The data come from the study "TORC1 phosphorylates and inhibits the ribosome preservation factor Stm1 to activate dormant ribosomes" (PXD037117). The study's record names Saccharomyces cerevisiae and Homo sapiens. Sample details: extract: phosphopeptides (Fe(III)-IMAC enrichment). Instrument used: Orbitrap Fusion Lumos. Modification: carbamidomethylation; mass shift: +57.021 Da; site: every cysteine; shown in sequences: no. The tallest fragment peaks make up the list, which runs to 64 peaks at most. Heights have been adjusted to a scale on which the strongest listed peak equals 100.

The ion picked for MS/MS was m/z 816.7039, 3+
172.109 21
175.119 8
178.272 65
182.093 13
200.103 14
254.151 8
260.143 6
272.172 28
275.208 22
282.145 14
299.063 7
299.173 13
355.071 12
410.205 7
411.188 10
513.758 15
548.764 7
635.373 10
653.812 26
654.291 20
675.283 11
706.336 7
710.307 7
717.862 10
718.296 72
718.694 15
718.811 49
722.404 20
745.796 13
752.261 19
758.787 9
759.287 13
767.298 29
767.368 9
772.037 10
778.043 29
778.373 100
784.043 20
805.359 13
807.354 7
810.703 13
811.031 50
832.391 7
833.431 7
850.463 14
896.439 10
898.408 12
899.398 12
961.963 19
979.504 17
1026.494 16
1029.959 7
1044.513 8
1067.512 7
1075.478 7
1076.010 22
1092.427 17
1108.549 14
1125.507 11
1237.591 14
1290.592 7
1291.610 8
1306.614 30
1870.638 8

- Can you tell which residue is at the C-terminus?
  Lysine, K.

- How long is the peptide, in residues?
  21 amino acid residues.

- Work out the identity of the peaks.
  275.208 y2, 635.373 y6, 722.404 y7, 850.463 y8, 979.504 y9, 1108.549 y10, 1237.591 y11, 1075.478 y18++, 200.103 b2, 299.173 b3, 1044.513 b9, 833.431 y8-NH3, 1306.614 y12-H3PO4, 653.812 y12-H3PO4++, 717.862 y13-H3PO4++, 832.391 y15-H3PO4++, 896.439 y16-H3PO4++, 961.963 y17-H3PO4++, 1076.010 y19-H3PO4++, 182.093 b2-H2O, 282.145 b3-NH3, 410.205 b4-H2O, 411.188 b4-NH3, 898.408 b8-H2O, 899.398 b8-NH3, 513.758 b9-H2O++, 172.109 a2, 784.043 prec-H3PO4+++, 810.703 prec-H2O+++, 811.031 prec-NH3+++, 260.143 int(MK)

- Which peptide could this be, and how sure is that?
  QAVEMKNDKS[+79.9663]EEEQSSSSVKK [99%]

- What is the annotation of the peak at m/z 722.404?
  Assignment for m/z 722.404: y7, i.e. the last 7 residues (SSSSVKK), charge 1+.

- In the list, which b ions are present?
  b2, b3 and b9.

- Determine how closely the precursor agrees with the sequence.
  We calculate m/z 816.7035, so the error is +0.5 ppm.

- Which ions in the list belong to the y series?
  y2, y6, y7, y8, y9, y10, y11 and y18.